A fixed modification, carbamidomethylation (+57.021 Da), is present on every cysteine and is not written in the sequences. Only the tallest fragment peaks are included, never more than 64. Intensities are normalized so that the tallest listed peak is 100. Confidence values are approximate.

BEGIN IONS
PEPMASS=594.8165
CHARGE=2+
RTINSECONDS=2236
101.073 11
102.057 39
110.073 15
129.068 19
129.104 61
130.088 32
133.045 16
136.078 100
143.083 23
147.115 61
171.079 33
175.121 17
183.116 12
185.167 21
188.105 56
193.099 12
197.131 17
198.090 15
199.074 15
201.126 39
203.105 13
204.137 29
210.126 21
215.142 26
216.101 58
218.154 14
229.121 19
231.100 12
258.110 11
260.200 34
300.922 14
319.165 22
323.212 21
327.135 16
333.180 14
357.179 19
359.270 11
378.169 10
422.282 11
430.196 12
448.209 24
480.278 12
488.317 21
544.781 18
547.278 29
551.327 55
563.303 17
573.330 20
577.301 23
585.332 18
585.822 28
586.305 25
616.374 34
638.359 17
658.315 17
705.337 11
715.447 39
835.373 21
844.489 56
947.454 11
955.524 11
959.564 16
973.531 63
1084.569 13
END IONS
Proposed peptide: NTEEVQEVIK 0.99
Mods: none; Error: +12.7 ppm; From protein: DNA topoisomerase 1 (topA, A0AAW8RFP7); Species: Carnobacterium divergens; Neutral mass: 1187.618 Da; Residues whose order the peaks leave open: N1-T2
Peak assignments: {"y1": 147.115, "y2": 260.200, "y3": 359.270, "y4": 488.317, "y5": 616.374, "y6": 715.447, "y7": 844.489, "y8": 973.531, "b2": 216.101, "y1-H2O": 129.104, "y1-NH3": 130.088, "y8-H2O": 955.524, "b2-H2O": 198.090, "b2-NH3": 199.074, "b3-H2O": 327.135, "a2": 188.105, "p-NH3 2+": 586.305, "internal EVQ": 357.179, "imm(Q)": 101.073, "imm(E)": 102.057}

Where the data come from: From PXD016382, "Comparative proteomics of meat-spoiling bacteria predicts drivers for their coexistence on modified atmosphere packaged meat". Sample conditions: material: bacterial cells; medium: meat simulation medium; time: exponential growth phase. The digesting enzyme was trypsin. The fragmentation method was HCD, and the measurements were made on Q Exactive HF-X.